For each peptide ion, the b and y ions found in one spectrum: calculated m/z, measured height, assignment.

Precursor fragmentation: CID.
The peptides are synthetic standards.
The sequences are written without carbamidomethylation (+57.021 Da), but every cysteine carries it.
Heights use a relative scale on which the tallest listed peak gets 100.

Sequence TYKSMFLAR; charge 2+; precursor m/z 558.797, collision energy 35
175.119 3 y1
246.156 3 y2
265.118 5 b2
306.147 1 b5(2+)
319.178 1 y5(2+)
359.240 6 y3
393.213 5 b3
426.742 80 y7(2+)
436.223 1 b7(2+)
480.245 11 b4
506.309 17 y4
508.273 18 y8(2+)
611.286 5 b5
637.349 23 y5
724.381 100 y6
758.354 3 b6
852.476 39 y7
871.438 3 b7
942.475 5 b8
1015.539 1 y8

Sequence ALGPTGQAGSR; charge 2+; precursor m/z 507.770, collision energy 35
175.119 1 y1
185.128 5 b2
242.150 3 b3
259.638 1 y5(2+)
262.151 1 y2
319.172 5 y3
339.203 1 b4
387.199 28 y8(2+)
390.210 6 y4
415.709 100 y9(2+)
440.250 2 b5
472.251 5 y10(2+)
497.272 1 b6
518.268 2 y5
575.290 6 y6
625.330 1 b7
676.337 2 y7
696.367 3 b8
753.389 1 b9
773.390 7 y8
830.411 24 y9
840.421 1 b10

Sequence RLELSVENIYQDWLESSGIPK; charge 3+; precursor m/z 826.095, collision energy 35
244.166 5 y2
270.192 1 b2
294.671 1 y6(2+)
300.179 1 b5(2+)
357.250 2 y3
359.193 1 y7(2+)
399.235 1 b3
414.235 2 b7(2+)
414.271 2 y4
471.256 1 b8(2+)
501.303 1 y5
508.774 1 y9(2+)
512.319 1 b4
527.798 1 b9(2+)
566.288 1 y10(2+)
588.335 2 y6
599.351 1 b5
609.330 2 b10(2+)
630.317 1 y11(2+)
673.359 1 b11(2+)
698.420 1 b6
711.849 2 y12(2+)
717.378 3 y7
768.391 1 y13(2+)
830.462 1 y8
880.454 2 b14(2+)
889.933 1 y15(2+)
939.468 1 y16(2+)
941.505 1 b8
944.976 1 b15(2+)
988.492 2 b16(2+)
1016.541 1 y9
1032.008 4 b17(2+)
1039.526 1 y18(2+)
1054.589 2 b9
1060.518 11 b18(2+)
1104.047 2 y19(2+)
1117.060 100 b19(2+)
1131.568 1 y10
1160.589 1 y20(2+)
1165.587 1 b20(2+)
1217.652 1 b10
1259.627 1 y11
1345.711 1 b11
1422.690 1 y12
1460.738 1 b12
1535.774 1 y13
1646.817 1 b13

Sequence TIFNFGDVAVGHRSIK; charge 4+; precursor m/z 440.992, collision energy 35
147.113 1 y1
168.448 1 y4(3+)
174.118 1 y3(2+)
214.134 1 y5(3+)
215.139 10 b2
233.142 1 y6(3+)
252.169 1 y4(2+)
260.197 1 y2
266.164 1 y7(3+)
289.843 1 y8(3+)
320.698 1 y5(2+)
322.866 4 y9(3+)
347.229 1 y3
349.209 2 y6(2+)
361.209 3 y10(3+)
362.207 2 b3
380.216 5 y11(3+)
398.743 7 y7(2+)
429.239 6 y12(3+)
434.262 16 y8(2+)
467.253 1 y13(3+)
476.250 8 b4
483.796 11 y9(2+)
501.256 1 b14(3+)
503.330 1 y4
516.276 100 y14(3+)
538.951 1 b15(3+)
541.309 25 y10(2+)
553.970 2 y15(3+)
569.820 22 y11(2+)
623.319 2 b5
640.389 1 y5
643.354 14 y12(2+)
680.340 1 b6
697.410 1 y6
700.376 2 y13(2+)
751.381 1 b14(2+)
773.910 1 y14(2+)
795.367 4 b7
796.479 2 y7
894.436 1 b8
965.473 1 b9
966.584 1 y9

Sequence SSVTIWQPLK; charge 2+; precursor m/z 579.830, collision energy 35
175.071 2 b2
260.197 2 y2
274.140 4 b3
336.197 1 y5(2+)
357.250 40 y3
375.187 17 b4
392.739 1 y6(2+)
443.263 3 y7(2+)
485.308 29 y4
488.271 30 b5
492.797 27 y8(2+)
536.313 2 y9(2+)
671.388 100 y5
674.351 14 b6
784.472 35 y6
802.409 20 b7
885.519 45 y7
899.462 3 b8
984.588 7 y8
1012.546 21 b9